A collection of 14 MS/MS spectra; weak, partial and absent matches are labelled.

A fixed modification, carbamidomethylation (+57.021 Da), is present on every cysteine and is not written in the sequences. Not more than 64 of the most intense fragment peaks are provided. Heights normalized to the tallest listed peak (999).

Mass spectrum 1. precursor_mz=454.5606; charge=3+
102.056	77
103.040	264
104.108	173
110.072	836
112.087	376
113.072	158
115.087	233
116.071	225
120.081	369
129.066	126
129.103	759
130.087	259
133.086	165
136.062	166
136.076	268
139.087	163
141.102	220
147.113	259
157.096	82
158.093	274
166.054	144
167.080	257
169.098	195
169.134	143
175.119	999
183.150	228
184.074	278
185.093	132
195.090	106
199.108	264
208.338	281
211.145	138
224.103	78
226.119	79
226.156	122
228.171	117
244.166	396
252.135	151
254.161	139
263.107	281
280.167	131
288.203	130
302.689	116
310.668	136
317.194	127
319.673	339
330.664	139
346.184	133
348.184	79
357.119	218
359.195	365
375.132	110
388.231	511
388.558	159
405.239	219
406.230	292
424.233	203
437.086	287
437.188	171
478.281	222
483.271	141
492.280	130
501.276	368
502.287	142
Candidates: no reliable match
Precursor neutral mass: 1360.660 Da

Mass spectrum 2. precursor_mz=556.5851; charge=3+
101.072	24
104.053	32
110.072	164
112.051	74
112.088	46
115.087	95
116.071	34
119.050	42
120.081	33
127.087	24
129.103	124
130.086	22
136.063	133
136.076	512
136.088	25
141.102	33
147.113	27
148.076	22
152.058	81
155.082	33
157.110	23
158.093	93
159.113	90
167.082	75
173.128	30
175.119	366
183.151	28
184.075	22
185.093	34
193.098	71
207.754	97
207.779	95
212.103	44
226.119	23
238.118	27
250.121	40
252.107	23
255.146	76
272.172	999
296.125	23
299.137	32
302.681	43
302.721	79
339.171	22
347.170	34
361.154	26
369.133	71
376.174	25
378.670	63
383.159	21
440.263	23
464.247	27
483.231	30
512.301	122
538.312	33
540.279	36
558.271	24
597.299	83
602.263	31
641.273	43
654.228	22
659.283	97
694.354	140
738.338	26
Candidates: not identified
Precursor neutral mass: 1666.733 Da

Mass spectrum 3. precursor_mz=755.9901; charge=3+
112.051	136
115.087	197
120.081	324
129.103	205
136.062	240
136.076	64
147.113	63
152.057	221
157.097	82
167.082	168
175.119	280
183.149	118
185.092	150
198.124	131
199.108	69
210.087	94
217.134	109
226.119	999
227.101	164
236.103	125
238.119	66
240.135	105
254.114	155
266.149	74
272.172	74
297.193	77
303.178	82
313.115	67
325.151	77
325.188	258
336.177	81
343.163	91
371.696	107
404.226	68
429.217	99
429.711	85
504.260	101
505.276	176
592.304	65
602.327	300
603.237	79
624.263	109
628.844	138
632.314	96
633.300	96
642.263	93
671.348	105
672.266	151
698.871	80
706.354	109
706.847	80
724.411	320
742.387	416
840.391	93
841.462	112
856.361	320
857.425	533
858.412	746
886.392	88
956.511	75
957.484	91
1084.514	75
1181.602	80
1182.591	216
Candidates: no reliable match
Precursor neutral mass: 2264.948 Da

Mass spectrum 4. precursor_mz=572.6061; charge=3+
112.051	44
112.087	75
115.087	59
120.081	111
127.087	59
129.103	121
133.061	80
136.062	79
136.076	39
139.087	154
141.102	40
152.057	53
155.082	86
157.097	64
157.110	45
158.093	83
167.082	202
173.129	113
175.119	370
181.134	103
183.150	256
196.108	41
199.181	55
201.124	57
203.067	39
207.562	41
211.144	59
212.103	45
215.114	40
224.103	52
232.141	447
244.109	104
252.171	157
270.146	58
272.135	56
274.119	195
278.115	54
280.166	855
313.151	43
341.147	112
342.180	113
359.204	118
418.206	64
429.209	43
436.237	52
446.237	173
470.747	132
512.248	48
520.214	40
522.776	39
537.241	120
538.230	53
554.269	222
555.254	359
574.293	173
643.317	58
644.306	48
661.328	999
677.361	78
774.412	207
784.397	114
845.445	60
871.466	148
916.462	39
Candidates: not identified
Precursor neutral mass: 1714.796 Da

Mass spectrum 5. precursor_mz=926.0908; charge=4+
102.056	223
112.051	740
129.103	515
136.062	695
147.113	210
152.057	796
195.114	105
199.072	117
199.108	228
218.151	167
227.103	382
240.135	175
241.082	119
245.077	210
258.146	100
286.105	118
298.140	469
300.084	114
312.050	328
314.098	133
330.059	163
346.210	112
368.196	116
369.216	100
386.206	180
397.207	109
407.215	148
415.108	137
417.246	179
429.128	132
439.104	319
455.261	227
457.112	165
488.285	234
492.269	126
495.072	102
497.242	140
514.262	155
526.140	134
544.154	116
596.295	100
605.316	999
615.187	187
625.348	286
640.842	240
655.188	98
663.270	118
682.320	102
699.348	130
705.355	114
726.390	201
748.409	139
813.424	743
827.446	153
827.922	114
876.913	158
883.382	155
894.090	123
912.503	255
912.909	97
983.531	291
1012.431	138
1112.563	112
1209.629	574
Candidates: not identified
Precursor neutral mass: 3700.334 Da

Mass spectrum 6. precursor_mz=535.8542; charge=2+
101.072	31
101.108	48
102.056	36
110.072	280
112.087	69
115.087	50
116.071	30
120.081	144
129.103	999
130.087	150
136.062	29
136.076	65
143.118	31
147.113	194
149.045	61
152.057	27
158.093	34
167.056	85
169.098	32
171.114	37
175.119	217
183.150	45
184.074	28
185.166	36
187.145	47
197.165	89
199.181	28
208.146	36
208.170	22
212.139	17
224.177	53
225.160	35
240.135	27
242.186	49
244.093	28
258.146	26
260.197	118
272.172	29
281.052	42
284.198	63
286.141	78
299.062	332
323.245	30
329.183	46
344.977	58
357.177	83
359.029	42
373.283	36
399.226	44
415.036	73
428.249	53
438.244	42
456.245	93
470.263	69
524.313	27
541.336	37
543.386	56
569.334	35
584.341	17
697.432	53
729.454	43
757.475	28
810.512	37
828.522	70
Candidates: none found
Precursor neutral mass: 1069.694 Da

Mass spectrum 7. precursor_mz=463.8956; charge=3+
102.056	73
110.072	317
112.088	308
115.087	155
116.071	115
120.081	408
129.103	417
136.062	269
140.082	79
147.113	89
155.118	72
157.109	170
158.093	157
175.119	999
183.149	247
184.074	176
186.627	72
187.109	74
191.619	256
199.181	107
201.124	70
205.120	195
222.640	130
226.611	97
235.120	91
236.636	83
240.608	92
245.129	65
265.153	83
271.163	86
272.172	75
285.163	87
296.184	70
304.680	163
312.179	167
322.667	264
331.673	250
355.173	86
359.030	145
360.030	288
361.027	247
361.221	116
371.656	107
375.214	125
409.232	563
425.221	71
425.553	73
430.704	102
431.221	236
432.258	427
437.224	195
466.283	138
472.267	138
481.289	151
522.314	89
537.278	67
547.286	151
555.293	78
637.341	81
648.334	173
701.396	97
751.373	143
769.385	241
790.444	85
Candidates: no confident match
Precursor neutral mass: 1388.665 Da

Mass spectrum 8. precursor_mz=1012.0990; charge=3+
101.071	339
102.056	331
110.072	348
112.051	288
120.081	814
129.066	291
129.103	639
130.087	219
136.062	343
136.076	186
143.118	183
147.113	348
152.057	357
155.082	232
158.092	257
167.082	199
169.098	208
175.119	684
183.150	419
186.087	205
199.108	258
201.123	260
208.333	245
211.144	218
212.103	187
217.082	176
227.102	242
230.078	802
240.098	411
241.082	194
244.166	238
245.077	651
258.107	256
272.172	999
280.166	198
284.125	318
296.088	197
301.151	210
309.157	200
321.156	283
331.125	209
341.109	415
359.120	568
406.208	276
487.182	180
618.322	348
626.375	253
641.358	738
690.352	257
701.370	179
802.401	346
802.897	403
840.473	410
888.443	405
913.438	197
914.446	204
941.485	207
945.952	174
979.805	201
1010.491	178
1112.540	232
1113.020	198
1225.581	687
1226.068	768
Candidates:
* GGDEQPEGFEDATPTTS(ph)GPSSGHSPTRPR, probability 0.20
* GGDEQPEGFEDATPT(ph)TSGPSSGHSPTRPR, probability 0.20
* GGDEQPEGFEDATPTTSGPSSGHS(ph)PTRPR, probability 0.20
* GGDEQPEGFEDATPTT(ph)SGPSSGHSPTRPR, probability 0.15
Precursor neutral mass: 3033.275 Da
Ion assignments under the best match:
272.172 → y2
120.081 → imm. F
230.078 → b3
1225.581 → y24-H3PO4^2+
175.119 → y1
359.120 → b4
341.109 → b4-H2O
888.443 → y18-H3PO4^2+
802.897 → y16-H3PO4^2+ M+1
618.322 → y12^2+
110.072 → imm. H
802.401 → y16-H3PO4^2+
101.071 → imm. Q
102.056 → imm. E
284.125 → internal PEG
158.092 → y1-NH3
626.375 → y5
1112.540 → y22-H3PO4^2+
331.125 → a4
487.182 → b5
1010.491 → y20-H3PO4^2+
945.952 → y19-H3PO4^2+

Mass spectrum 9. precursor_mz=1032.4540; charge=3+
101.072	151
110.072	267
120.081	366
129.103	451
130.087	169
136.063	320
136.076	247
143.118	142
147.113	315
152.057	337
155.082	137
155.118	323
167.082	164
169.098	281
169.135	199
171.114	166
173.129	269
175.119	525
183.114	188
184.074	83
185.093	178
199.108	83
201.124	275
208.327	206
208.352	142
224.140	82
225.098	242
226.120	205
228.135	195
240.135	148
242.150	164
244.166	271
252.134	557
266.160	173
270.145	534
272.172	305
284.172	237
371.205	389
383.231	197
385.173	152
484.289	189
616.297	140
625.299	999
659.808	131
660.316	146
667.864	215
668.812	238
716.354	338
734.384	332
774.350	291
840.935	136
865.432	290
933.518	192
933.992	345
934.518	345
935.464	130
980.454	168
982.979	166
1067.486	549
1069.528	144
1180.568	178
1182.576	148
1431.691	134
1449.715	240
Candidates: unassigned
Precursor neutral mass: 3094.340 Da

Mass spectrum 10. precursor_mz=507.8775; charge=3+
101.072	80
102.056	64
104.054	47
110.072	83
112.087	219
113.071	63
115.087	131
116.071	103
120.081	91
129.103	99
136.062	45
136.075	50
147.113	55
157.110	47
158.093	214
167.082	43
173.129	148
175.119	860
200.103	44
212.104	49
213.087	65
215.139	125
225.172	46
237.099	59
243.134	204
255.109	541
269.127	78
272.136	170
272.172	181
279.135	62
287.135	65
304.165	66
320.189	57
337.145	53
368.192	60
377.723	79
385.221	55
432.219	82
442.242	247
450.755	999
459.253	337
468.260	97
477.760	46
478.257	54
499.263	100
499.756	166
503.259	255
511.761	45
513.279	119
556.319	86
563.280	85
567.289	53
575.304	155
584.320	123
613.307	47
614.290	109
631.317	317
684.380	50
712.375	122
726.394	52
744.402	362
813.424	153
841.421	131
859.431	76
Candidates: unidentified
Precursor neutral mass: 1520.611 Da

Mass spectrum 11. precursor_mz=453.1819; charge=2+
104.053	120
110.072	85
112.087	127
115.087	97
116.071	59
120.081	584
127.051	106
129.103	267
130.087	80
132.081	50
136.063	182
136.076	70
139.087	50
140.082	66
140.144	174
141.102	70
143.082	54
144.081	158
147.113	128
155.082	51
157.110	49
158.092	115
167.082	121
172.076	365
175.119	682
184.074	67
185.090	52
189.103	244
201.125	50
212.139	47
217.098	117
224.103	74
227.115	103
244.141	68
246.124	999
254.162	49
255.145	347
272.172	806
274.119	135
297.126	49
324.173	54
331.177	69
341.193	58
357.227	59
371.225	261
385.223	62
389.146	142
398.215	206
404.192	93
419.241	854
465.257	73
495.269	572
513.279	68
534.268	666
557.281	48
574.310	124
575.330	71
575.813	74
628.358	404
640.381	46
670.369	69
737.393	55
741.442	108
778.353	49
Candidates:
* GS(ph)FDFPR, probability 0.95
Error: +1.3 ppm; Precursor neutral mass: 904.349 Da
Ion assignments:
419.241 → y3
272.172 → y2
175.119 → y1
534.268 → y4
120.081 → imm. F
255.145 → y2-NH3
389.146 → b4-H3PO4
274.119 → b3-H3PO4
112.087 → imm. R-NH3
158.092 → y1-NH3
127.051 → b2-H3PO4
404.192 → precursor-H3PO4^2+
157.110 → y1-H2O
254.162 → y2-H2O

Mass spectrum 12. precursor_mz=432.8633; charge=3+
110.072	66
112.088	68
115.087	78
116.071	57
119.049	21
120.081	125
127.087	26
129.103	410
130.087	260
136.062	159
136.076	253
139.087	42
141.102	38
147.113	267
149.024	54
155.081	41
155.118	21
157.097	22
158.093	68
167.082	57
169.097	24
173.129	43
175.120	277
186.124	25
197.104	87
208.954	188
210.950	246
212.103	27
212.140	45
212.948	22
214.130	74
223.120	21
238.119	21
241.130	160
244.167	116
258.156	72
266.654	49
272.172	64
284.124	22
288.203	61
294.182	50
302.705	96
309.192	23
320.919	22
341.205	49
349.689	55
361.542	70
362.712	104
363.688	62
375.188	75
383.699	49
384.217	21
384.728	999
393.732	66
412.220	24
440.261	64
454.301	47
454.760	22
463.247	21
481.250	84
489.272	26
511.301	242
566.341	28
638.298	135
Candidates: unidentified
Precursor neutral mass: 1295.568 Da

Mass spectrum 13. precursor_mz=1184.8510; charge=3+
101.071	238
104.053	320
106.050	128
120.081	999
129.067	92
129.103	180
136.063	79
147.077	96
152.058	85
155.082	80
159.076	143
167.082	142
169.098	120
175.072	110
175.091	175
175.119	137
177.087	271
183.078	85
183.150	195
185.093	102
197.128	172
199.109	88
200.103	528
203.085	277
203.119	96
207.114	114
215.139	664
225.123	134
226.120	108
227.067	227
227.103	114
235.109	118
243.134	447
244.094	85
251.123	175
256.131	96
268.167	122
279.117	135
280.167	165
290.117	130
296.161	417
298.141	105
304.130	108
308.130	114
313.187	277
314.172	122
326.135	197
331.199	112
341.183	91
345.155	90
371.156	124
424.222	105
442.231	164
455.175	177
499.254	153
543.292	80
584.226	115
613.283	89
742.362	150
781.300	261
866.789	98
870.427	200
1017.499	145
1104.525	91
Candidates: not identified
Precursor neutral mass: 3551.531 Da

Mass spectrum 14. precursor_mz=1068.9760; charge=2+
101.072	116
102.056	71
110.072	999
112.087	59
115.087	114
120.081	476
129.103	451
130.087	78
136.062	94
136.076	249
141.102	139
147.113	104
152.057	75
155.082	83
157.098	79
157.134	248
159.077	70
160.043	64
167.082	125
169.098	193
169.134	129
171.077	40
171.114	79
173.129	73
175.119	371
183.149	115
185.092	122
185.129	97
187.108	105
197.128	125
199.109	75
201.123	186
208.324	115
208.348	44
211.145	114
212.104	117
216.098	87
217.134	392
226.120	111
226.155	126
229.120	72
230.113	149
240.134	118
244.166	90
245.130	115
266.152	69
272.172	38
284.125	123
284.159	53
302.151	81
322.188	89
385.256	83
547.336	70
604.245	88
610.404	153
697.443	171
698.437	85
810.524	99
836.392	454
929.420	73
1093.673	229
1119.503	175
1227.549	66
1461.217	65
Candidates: not identified
Precursor neutral mass: 2135.937 Da

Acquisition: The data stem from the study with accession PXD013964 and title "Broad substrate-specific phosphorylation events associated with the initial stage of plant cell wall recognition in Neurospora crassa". Sample source (organism): Neurospora crassa. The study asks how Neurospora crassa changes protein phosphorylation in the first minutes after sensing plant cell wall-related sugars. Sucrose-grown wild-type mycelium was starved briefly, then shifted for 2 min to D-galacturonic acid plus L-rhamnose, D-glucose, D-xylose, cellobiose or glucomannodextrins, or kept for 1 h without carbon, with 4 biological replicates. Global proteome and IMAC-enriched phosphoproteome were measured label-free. Cleavage enzyme: trypsin. Instrument for these spectra: Q Exactive.